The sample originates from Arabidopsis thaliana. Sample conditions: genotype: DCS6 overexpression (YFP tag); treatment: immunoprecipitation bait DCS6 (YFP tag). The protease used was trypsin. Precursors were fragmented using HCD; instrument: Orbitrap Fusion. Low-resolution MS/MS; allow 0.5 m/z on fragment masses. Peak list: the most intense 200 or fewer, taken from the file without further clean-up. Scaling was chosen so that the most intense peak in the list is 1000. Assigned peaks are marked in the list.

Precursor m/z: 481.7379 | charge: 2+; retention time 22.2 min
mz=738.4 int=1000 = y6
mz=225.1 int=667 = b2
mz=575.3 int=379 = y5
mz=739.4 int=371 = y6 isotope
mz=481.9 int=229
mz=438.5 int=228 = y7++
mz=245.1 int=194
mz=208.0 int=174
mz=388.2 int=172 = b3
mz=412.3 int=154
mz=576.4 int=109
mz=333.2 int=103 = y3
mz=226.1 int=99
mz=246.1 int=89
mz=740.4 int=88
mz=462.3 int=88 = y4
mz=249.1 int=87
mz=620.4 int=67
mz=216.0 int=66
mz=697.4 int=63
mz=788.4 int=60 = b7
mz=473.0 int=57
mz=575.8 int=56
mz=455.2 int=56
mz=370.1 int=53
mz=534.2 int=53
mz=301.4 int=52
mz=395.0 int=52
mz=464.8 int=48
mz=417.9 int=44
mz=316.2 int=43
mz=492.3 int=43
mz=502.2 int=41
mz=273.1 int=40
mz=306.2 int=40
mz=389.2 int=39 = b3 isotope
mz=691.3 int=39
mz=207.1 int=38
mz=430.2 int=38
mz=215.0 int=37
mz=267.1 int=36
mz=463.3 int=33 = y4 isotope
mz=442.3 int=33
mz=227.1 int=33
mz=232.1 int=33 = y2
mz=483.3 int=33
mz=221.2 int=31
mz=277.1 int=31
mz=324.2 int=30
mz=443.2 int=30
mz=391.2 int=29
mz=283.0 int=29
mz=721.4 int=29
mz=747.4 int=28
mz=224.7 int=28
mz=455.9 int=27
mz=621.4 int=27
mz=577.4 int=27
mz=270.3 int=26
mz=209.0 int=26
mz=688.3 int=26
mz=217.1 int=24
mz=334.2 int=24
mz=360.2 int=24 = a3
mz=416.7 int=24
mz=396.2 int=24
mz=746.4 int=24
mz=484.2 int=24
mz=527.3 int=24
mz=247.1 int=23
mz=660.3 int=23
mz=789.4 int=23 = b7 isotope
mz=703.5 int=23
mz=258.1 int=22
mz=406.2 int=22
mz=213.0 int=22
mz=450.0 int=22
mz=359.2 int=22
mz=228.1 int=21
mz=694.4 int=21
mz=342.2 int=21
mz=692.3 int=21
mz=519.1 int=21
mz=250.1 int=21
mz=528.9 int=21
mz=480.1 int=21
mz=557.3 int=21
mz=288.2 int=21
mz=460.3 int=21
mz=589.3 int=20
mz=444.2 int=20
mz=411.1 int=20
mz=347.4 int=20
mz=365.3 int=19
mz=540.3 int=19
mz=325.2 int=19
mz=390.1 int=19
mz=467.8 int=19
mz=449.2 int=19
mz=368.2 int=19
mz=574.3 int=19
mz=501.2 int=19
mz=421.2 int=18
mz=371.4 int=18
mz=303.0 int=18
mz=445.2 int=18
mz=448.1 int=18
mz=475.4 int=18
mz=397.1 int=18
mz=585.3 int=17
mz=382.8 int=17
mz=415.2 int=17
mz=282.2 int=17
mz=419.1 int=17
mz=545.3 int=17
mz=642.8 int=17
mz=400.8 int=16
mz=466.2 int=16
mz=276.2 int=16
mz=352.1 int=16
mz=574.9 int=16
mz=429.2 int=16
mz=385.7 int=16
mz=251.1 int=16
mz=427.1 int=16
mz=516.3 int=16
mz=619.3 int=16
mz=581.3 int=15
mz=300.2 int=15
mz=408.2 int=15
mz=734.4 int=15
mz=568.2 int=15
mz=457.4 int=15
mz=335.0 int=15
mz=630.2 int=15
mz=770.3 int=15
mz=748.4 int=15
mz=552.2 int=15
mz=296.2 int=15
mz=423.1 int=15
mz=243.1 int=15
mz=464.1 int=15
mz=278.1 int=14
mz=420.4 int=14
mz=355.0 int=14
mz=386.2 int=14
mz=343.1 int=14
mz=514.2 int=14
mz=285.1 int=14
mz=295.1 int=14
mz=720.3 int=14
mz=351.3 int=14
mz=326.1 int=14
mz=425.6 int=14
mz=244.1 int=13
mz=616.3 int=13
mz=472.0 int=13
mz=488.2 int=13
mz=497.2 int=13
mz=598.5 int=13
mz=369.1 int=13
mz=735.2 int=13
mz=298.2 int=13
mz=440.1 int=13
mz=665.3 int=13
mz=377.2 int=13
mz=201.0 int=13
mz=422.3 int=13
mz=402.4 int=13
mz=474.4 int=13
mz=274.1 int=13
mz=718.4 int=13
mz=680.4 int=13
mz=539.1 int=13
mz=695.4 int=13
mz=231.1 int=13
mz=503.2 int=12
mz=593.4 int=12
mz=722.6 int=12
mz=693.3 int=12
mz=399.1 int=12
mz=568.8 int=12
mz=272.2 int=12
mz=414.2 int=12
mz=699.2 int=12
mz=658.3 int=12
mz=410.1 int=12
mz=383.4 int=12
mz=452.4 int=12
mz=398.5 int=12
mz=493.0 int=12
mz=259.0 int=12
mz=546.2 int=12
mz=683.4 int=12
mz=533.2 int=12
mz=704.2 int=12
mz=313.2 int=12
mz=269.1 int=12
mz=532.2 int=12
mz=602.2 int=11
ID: SHYLETGR [99%]
PTMs: none | Calculated monoisotopic mass: 961.4617 Da | Intensity explained: 39% | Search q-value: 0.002 | Peptide ends: one end was not made by the enzyme | Residues the ladder does not order: none